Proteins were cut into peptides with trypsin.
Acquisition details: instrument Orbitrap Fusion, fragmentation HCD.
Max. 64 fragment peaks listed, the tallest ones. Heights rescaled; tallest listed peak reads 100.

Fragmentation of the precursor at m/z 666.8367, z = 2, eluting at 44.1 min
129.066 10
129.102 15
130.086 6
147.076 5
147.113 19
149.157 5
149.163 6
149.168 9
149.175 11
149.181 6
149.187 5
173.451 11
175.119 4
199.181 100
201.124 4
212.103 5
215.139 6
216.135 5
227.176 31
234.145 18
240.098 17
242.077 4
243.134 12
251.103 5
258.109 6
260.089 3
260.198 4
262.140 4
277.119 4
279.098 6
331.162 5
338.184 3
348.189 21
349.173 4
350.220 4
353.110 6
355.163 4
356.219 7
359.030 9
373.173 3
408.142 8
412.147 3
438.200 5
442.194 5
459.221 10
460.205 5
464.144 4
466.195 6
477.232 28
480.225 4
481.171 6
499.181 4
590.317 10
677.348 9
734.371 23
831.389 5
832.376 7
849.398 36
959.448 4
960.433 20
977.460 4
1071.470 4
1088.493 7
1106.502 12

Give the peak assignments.
199.181 -> a2+ | 849.398 -> y8+ | 227.176 -> b2+ | 477.232 -> y4+ | 734.371 -> y7+ | 348.189 -> y3+ | 960.433 -> y9-NH3+ | 147.113 -> y1+ | 234.145 -> y2+ | 240.098 -> internal EQ-H2O | 129.102 -> y1-H2O+ | 1106.502 -> y10+ | 243.134 -> internal IE | 590.317 -> y5+ | 459.221 -> y4-H2O+ | 677.348 -> y6+ | 1088.493 -> y10-H2O+ | 832.376 -> y8-NH3+ | 356.219 -> b3+ | 215.139 -> internal IE-CO | 258.109 -> internal EQ | 130.086 -> y1-NH3+ | 460.205 -> y4-NH3+ | 331.162 -> y3-NH3+ | 831.389 -> y8-H2O+ | 216.135 -> y2-H2O+ | 977.460 -> y9+ | 480.225 -> y9-H2O++ | 959.448 -> y9-H2O+ | 201.124 -> internal SI | 242.077 -> internal N[Deamidated]GS-H2O | 260.089 -> internal N[Deamidated]GS | 373.173 -> internal N[Deamidated]GSI

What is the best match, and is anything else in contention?
LIEQN[Deamidated]GSIENSK - firm